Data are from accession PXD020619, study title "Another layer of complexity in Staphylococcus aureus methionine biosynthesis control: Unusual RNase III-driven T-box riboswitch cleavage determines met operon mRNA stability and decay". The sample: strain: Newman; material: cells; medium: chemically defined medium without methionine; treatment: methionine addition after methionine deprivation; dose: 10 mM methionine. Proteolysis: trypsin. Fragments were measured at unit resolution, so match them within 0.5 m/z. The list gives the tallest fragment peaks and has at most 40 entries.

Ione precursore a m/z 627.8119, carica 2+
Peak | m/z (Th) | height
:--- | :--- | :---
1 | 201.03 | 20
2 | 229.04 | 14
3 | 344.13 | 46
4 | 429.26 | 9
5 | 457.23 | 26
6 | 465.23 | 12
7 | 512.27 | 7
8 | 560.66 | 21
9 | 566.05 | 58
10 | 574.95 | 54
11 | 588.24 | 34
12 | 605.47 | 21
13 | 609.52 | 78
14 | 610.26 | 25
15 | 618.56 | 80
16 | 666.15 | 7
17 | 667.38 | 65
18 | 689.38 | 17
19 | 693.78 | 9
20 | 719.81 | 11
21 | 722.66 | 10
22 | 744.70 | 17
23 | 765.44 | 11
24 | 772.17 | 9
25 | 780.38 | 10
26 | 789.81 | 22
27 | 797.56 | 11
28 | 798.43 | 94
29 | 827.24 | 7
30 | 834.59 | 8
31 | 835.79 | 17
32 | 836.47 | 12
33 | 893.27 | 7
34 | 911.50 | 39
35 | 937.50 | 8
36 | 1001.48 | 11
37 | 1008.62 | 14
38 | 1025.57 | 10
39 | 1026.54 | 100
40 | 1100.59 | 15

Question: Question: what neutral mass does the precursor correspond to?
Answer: 1253.609 Da [(m/z − 1.00728) × 2].

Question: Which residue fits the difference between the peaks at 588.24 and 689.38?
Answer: Gap: 101.14 | Match: threonine (T) | Residue mass: 101.05

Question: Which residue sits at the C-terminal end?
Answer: Lysine [K].

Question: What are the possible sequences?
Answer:
1) DLDLMTTFYK(+8.01) 99%

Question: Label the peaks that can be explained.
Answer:
201.03: a2
229.04: b2
344.13: b3
429.26: a4
457.23: b4
465.23: y3
588.24: b5
618.56: prec-18^2
667.38: y5
689.38: b6
780.38: y6-18
798.43: y6
911.50: y7
937.50: b8
1026.54: y8
1100.59: b9

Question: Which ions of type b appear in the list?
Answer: b2, b3, b4, b5, b6, b8 and b9.

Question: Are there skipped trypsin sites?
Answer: The peptide contains none.